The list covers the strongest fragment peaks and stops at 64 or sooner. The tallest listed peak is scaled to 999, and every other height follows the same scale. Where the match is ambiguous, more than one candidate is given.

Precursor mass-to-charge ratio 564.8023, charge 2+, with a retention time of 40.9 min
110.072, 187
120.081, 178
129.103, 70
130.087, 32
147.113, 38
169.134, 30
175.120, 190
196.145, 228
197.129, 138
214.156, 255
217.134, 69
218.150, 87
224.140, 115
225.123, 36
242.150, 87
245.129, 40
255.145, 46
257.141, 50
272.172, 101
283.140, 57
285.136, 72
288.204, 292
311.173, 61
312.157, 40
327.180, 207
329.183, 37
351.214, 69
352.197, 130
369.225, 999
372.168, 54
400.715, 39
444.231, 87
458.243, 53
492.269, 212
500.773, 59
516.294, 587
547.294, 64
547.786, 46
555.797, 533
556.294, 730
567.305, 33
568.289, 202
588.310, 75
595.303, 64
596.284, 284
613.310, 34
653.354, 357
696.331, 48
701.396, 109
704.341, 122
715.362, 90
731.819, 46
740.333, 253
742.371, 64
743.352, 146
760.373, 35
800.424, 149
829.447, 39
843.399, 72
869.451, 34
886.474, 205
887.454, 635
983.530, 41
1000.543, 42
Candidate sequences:
- QLSFHFPPR (very high, 99%)
Modified residues: none
Chemical formula: C54H77N15O12
Calculated mass: 1127.5876 Da
Intensity explained: 73%
Bond coverage: 8 of 8
Taxon: Homo sapiens
Precursor neutral mass: 1127.590 Da
Ions assigned:
369.225 y3
556.294 prec-NH3++
887.454 y7
516.294 y4
555.797 prec-H2O++
653.354 y5
596.284 b5-NH3
214.156 a2
327.180 y5++
175.120 y1
110.072 immonium H
120.081 immonium F
800.424 y6
743.352 b6-NH3
352.197 y3-NH3
224.140 b2-H2O
272.172 y2
444.231 y7++
242.150 b2
285.136 internal-FH
217.134 internal-FP-CO
351.214 y3-H2O
595.303 b5-H2O
742.371 b6-H2O
311.173 b3-H2O
500.773 y8++
372.168 internal-SFH
458.243 b4-H2O
257.141 internal-FH-CO
255.145 y2-NH3
1000.543 y8
245.129 internal-FP
312.157 b3-NH3
400.715 y6++
329.183 b3
225.123 b2-NH3
760.373 b6
869.451 y7-H2O
613.310 b5

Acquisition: The sample originates from Homo sapiens. The protein sample was treated with trypsin for digestion. Fragmentation = HCD.